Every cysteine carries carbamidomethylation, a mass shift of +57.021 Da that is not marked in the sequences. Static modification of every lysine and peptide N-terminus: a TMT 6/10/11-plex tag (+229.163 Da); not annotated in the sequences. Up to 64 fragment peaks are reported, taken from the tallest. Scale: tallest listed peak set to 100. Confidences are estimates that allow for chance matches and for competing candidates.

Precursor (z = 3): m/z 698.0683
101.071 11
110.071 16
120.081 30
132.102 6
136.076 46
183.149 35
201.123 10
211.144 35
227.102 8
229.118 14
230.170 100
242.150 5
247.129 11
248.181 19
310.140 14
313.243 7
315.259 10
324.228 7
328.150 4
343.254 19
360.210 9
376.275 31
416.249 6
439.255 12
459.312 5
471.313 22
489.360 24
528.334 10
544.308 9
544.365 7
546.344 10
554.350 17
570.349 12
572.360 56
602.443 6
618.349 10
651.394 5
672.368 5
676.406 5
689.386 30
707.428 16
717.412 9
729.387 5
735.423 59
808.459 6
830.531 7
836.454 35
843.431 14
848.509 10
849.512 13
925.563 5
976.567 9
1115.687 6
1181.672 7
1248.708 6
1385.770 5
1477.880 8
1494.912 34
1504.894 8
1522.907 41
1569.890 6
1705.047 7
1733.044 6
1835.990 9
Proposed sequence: MLGSAFPETVNNLLK
Match probability: 98%
Formula: C89[13C]8H160N20[15N]2O26S
Precursor mass error: +1.3 ppm
Intensity explained: 27%
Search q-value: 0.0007
Protein's organism: Homo sapiens
Neutral mass: 2091.183 Da
Fragment assignments: 120.081 -> imm F; 230.170 -> intact tag; 376.275 -> y1; 489.360 -> y2; 602.443 -> y3; 618.349 -> b4; 689.386 -> b5; 808.459 -> a6; 830.531 -> y5; 836.454 -> b6

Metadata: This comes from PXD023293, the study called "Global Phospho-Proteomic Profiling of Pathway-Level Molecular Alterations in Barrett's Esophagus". The sample was obtained from Homo sapiens. Conditions of this sample: material: esophageal biopsy; multiplexed: Barrett's esophagus, paired adjacent normal and non-Barrett's control biopsies. The peptides result from digestion with trypsin. Data acquired on Q Exactive HF-X. Where isotope peaks gave a fragment's charge, it was converted to its singly charged m/z.